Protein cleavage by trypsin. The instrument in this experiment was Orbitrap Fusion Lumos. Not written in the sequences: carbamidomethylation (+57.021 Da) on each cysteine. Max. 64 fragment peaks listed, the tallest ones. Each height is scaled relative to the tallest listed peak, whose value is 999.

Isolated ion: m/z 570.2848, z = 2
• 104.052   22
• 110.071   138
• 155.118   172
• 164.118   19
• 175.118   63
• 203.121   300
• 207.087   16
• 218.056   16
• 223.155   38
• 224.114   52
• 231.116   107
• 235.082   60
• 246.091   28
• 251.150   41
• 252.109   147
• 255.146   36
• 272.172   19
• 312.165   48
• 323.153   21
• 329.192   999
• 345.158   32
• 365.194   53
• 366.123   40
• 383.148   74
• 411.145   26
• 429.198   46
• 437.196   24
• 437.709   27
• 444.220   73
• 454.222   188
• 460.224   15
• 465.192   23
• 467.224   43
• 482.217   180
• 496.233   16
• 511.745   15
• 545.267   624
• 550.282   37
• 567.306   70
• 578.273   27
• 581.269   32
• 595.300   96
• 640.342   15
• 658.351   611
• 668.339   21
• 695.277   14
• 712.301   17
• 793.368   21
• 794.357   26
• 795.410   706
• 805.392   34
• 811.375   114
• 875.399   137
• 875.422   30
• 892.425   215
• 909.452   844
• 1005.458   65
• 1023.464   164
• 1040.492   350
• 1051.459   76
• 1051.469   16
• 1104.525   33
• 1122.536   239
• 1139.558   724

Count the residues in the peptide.
It contains 10 residues.

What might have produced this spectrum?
{"VMNHITDGPR": "almost certain"}

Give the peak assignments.
mz,ion
104.052,immonium M
110.071,immonium H
175.118,y1
203.121,a2
223.155,int HI-CO
224.114,int NH-CO
231.116,b2
246.091,int MN
251.150,int HI
252.109,int NH
255.146,y2-NH3
272.172,y2
312.165,y3-NH3
329.192,y3
345.158,b3
365.194,int NHI
383.148,int MNH
444.220,y4
454.222,a4
465.192,b4-NH3
467.224,int HITD
482.217,b4
496.233,int MNHI
511.745,y9-H2O²⁺
545.267,y5
567.306,a5
578.273,b5-NH3
595.300,b5
640.342,y6-H2O
658.351,y6
793.368,b7-H2O
795.410,y7
811.375,b7
892.425,y8-NH3
909.452,y8
1023.464,y9-NH3
1040.492,y9
1139.558,parent

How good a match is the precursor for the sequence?
Calculated m/z: 570.2849; error: -0.2 ppm.